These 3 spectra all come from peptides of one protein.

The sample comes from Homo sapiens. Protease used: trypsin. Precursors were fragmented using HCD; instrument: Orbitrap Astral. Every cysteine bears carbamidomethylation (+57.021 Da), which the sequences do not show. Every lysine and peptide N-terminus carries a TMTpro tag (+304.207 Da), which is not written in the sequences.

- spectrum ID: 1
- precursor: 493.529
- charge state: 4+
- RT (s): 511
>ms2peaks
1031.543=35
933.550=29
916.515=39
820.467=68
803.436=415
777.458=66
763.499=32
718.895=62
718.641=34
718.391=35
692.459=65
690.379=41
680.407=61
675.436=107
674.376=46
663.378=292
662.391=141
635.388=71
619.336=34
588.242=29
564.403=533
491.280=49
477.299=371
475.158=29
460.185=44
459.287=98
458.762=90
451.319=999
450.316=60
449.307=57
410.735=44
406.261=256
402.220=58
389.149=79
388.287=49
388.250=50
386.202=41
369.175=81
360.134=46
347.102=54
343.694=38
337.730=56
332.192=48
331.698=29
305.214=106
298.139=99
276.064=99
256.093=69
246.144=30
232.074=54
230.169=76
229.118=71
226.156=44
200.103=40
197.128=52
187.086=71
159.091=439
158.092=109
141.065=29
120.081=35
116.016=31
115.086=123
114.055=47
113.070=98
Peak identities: 451.319 [y1 +K], 564.403 [y2 +L], 692.459 [y3 +Q], 763.499 [y4 +A], 406.261 [b1 +T], 477.299 [b2 +A], 663.378 [b3 +W], 820.467 [b4 +R(cit)], 410.735 [b4²⁺], 933.550 [b5 +L], 675.436 [y3-NH3], 459.287 [b2-H2O], 803.436 [b4-NH3], 402.220 [b4-NH3²⁺], 916.515 [b5-NH3], 458.762 [b5-NH3²⁺], 1031.543 [b6-NH3], 449.307 [a2], 635.388 [a3], 200.103 [internal AQ], 229.118 [internal LD], 232.074 [internal CA], 276.064 [internal DC], 347.102 [internal DCA], 360.134 [internal CAQ], 386.202 [internal R(cit)LD], 389.149 [internal LDC], 460.185 [internal LDCA], 475.158 [internal DCAQ], 159.091 [imm(W)], 305.214 [intact tag]
Best candidate: TAWR(cit)LDCAQLK, fairly high

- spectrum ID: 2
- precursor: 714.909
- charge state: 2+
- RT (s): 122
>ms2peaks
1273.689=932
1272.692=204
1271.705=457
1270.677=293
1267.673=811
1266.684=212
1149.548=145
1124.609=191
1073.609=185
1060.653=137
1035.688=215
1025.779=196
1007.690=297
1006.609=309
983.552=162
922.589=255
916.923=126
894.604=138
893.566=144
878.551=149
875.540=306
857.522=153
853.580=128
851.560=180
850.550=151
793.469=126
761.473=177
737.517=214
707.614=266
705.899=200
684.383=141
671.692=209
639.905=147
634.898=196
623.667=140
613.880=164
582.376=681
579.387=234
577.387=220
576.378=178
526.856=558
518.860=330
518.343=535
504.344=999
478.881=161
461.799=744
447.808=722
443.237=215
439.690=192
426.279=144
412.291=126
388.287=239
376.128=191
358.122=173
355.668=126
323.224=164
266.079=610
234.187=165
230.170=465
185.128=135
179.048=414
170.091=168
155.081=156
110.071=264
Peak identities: 179.048 [y1 +C], 266.079 [y2 +S], 737.517 [b1 +K], 851.560 [b3 +GG], 922.589 [b4 +A], 461.799 [b4²⁺], 1035.688 [b5 +L], 518.343 [b5²⁺], 582.376 [b6²⁺ +Q], 376.128 [y3-H2O], 894.604 [a4], 1007.690 [a5], 705.899 [p-H2O²⁺]
Best candidate: KGGALQSC, high

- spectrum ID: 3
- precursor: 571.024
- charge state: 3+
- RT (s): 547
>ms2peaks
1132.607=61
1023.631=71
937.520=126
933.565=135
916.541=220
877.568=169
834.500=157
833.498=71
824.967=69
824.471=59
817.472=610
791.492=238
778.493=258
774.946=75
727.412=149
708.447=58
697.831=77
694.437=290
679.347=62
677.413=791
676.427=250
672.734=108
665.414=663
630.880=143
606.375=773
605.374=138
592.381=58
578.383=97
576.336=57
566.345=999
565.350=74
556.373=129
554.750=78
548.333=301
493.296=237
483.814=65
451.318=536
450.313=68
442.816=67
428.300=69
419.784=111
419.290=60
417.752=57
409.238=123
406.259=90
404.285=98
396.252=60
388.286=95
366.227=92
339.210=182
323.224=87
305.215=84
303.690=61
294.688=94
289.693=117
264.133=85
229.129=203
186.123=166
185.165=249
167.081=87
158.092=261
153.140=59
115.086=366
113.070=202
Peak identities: 451.318 [y1 +K], 566.345 [y2 +D], 665.414 [y3 +V], 778.493 [y4 +I], 877.568 [y5 +V], 493.296 [b2 +ST], 606.375 [b3 +L], 677.413 [b4 +A], 834.500 [b5 +R(cit)], 417.752 [b5²⁺], 933.565 [b6 +V], 630.880 [b9²⁺ +IVD], 548.333 [y2-H2O], 817.472 [b5-NH3], 409.238 [b5-NH3²⁺], 916.541 [b6-NH3], 578.383 [a3], 565.350 [p-NH3³⁺], 229.129 [internal AR(cit)], 305.215 [intact tag]
Best candidate: STLAR(cit)VIVDK, fairly high

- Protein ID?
  2',3'-cyclic-nucleotide 3'-phosphodiesterase (CNP, P09543).

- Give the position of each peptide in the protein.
  STLARVIVDK (64-73), TAWRLDCAQLK (152-162), KGGALQSC (411-418).

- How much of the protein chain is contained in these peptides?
  29 out of 421 residues (7%).